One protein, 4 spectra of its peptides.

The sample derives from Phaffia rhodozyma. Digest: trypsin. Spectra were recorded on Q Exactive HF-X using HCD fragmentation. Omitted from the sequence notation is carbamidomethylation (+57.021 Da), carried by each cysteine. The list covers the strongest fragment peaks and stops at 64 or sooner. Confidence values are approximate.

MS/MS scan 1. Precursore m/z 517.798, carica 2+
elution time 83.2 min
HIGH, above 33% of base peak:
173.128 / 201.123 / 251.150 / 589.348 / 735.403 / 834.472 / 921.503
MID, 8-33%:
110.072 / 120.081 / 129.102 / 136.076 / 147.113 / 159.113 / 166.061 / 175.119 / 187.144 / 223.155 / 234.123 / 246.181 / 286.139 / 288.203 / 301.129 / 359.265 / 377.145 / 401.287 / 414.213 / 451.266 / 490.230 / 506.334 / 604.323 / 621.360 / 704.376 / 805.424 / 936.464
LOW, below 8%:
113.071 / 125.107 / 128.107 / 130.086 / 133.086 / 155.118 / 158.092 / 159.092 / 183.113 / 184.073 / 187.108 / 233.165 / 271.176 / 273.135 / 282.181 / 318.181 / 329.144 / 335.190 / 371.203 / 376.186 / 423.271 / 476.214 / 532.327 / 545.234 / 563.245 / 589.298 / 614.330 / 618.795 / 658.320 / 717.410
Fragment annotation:
- y1+, 147.113
- y2+, 246.181
- y3+, 359.265
- y4+, 506.334
- y5+, 621.360
- y6+, 735.403
- y7+, 834.472
- y8+, 921.503
- b2+, 201.123
- y1-H2O+, 129.102
- y1-NH3+, 130.086
- b2-H2O+, 183.113
- b3-H2O+, 282.181
- b6-H2O+, 658.320
- a2+, 173.128
- int. SV-CO, 159.113
- int. SV, 187.108
- int. VND, 329.144
- int. DFI, 376.186
- int. NDF, 377.145
- int. VNDF, 476.214
- int. NDFI, 490.230
- immonium F, 120.081
Best candidate: LSVNDFIVK - almost certain, 99%

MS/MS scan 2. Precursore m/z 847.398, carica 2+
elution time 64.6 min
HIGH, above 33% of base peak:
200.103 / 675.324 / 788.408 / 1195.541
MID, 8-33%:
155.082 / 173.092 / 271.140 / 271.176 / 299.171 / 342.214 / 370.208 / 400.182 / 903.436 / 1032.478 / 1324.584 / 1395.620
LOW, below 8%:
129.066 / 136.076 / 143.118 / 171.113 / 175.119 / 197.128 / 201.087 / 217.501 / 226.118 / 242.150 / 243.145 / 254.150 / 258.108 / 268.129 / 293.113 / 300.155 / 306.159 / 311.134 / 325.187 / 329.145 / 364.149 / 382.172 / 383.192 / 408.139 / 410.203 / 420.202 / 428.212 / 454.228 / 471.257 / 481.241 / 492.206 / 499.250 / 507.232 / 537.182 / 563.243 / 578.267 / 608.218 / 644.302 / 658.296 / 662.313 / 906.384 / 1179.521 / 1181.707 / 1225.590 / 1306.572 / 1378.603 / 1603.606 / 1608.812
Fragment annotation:
- y1+, 175.119
- y2+, 306.159
- y3+, 420.202
- y4+, 507.232
- y5+, 578.267
- y6+, 675.324
- y7+, 788.408
- y8+, 903.436
- y9+, 1032.478
- y10+, 1195.541
- y11+, 1324.584
- y12+, 1395.620
- b2+, 129.066
- b3+, 200.103
- b4+, 299.171
- b5+, 370.208
- b6+, 499.250
- b7+, 662.313
- b9+, 906.384
- y6-NH3+, 658.296
- y11-H2O+, 1306.572
- y12-NH3+, 1378.603
- b6-H2O+, 481.241
- b7-H2O+, 644.302
- a4+, 271.176
- a5+, 342.214
- a6+, 471.257
- int. AV-CO, 143.118
- int. AV, 171.113
- int. AE-CO, 173.092
- int. AE, 201.087
- int. AAV, 242.150
- int. EY, 293.113
- int. VAE, 300.155
- int. AEY, 364.149
- int. YED, 408.139
- int. EYED, 537.182
- immonium Y, 136.076
Best candidate: GAAVAEYEDIPASNMR - almost certain, 99%

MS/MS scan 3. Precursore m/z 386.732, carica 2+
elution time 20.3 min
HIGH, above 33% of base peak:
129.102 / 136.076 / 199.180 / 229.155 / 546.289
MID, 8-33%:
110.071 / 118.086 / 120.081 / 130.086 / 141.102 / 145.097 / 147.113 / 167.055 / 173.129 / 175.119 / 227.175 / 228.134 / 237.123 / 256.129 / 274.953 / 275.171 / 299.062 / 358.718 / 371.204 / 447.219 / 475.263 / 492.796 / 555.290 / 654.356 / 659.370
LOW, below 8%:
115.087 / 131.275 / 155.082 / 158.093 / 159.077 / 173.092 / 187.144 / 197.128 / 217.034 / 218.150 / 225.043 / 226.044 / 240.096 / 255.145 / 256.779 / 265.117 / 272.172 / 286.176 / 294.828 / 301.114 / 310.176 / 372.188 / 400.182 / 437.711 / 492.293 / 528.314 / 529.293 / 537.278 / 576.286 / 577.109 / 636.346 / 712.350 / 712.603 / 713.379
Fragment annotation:
- y1+, 147.113
- y2+, 218.150
- y3+, 275.171
- y5+, 447.219
- y6+, 546.289
- y7+, 659.370
- b2+, 227.175
- y1-H2O+, 129.102
- y1-NH3+, 130.086
- y4-H2O+, 372.188
- a2+, 199.180
- int. GDGA, 301.114
Best candidate: IIVGDGAK - almost certain, 99%

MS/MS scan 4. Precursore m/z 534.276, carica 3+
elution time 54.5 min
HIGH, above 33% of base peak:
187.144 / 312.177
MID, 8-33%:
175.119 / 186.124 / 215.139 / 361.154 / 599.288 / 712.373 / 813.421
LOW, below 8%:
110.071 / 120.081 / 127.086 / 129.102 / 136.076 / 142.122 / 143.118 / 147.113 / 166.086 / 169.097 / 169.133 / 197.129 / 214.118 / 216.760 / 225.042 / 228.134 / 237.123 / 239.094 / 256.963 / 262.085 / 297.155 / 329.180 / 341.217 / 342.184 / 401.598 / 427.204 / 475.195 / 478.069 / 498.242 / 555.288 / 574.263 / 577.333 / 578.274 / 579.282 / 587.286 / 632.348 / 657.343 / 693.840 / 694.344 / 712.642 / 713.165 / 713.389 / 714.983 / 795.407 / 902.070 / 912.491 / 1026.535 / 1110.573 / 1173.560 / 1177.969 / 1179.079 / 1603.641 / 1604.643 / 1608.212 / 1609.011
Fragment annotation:
- y1+, 175.119
- y2+, 312.177
- y3+, 427.204
- y4+, 498.242
- y5+, 599.288
- y6+, 712.373
- y7+, 813.421
- y8+, 912.491
- y9+, 1026.535
- y10+, 1173.560
- y10++, 587.286
- y12++, 693.840
- b2+, 215.139
- b3+, 329.180
- y7-H2O+, 795.407
- y10-CH4SO++, 555.288
- b2-H2O+, 197.129
- a2+, 187.144
- int. NV-CO, 186.124
- int. NV, 214.118
- int. IN, 228.134
- int. M(+15.99)N, 262.085
- int. NVM(+15.99), 361.154
- int. NVM(+15.99)N, 475.195
- immonium H, 110.071
- y12++ isotope, 694.344
Best candidate: TINVM(+15.99)NVTLTADHR - almost certain, 99%

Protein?
Acetyltransferase component of pyruvate dehydrogenase complex (A0A0F7SEG7).

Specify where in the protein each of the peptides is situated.
IIVGDGAK (85-92), GAAVAEYEDIPASNMR (237-252), LSVNDFIVK (298-306), TINVMNVTLTADHR (433-446).

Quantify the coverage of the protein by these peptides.
47 of the 472 residues, or 10%.